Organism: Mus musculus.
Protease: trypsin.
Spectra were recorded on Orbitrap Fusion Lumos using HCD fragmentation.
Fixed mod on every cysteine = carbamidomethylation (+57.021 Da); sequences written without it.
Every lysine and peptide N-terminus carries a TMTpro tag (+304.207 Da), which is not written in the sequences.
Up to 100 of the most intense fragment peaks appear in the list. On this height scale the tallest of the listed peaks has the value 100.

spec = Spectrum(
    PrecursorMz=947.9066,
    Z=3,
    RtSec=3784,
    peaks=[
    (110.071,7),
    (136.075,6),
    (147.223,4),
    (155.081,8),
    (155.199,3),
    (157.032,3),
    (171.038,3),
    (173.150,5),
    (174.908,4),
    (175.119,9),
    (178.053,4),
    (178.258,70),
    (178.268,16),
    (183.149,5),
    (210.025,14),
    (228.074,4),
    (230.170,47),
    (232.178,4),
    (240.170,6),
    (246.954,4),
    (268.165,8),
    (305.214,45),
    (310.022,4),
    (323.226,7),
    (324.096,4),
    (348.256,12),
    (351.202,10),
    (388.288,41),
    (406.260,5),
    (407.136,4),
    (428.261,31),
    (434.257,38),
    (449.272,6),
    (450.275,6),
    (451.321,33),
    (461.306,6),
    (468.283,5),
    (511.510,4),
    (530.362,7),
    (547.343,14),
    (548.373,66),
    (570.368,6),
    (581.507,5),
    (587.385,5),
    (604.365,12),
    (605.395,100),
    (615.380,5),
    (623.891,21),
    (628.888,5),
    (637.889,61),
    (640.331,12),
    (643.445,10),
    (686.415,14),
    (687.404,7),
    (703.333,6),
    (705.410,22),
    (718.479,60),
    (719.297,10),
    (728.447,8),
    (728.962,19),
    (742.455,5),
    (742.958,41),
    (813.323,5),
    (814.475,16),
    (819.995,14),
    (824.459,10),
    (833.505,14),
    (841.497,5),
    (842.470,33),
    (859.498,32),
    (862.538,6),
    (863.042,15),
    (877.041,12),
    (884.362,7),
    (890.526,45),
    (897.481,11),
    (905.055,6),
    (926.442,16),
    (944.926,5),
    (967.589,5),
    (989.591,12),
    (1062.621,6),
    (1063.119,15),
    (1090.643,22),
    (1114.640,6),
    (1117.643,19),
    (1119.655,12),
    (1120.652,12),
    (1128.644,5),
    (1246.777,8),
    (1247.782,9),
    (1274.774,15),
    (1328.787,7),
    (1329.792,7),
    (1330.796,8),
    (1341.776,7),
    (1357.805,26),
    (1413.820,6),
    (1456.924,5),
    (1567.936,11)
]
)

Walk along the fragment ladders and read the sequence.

The neutral mass of the precursor (m/z 947.9066, 3+) is 2840.698 Da.

From the C-terminus, the y series, with water plus one proton (19.018) as its origin:
y1 451.321: +432.303 = K(+304.21)
y2 548.373: +97.052 = P
y3 605.395: +57.022 = G
y4 718.479: +113.084 = L/I
y5 833.505: +115.026 = D
y6 890.526: +57.021 = G
y7 989.591: +99.065 = V
y8 1090.643: +101.052 = T
y? 1357.805: +267.162 = a gap, not read here
y? 1567.936: +210.131 = a gap that may be L/I + P (this step gives no order)
Gap from the last y ion to MH+: 1273.77 = a gap, not read here

b ladder as read from the N-terminus, with a proton (1.007) as the base:
b1 434.257: +433.250 = E with the terminal +304.21
b2 547.343: +113.086 = L/I
b3 604.365: +57.022 = G
b4 705.410: +101.045 = T
b5 842.470: +137.060 = H
b6 1274.774: +432.304 = K(+304.21)

Result: ELGTHK<210.131><267.162>TVGDLGPK, incomplete where a mass is shown. Read L as L or I.

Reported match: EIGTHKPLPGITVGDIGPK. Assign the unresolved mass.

PL accounts for the 210.131 gap (calc. 210.137).
PGI accounts for the 267.162 gap (calc. 267.158).
Whole peptide: calculated 2840.695 Da, measured 2840.698.

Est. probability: 0.99
Fragment ions: y1 = 451.321, y2 = 548.373, y3 = 605.395, y4 = 718.479, y5 = 833.505, y6 = 890.526, y7 = 989.591, y8 = 1090.643, y11 = 1357.805, y13 = 1567.936, b1 = 434.257, b2 = 547.343, b3 = 604.365, b4 = 705.410, b5 = 842.470, b6 = 1274.774, b6++ = 637.889, b7++ = 686.415, b8++ = 742.958, b10++ = 819.995, b15++ = 1062.621, y2-H2O = 530.362, y3-H2O = 587.385, b4-H2O = 687.404, b5-H2O = 824.459, b6-H2O++ = 628.888, b13-H2O++ = 967.589, a1 = 406.260, a5 = 814.475, a6 = 1246.777, int. PG = 155.081, int. LPG = 268.165, int. PGITV = 468.283, int. HK = 570.368, int. KPL = 643.445, Imm-H = 110.071, cleaved tag = 305.214, a6 M+1 = 1247.782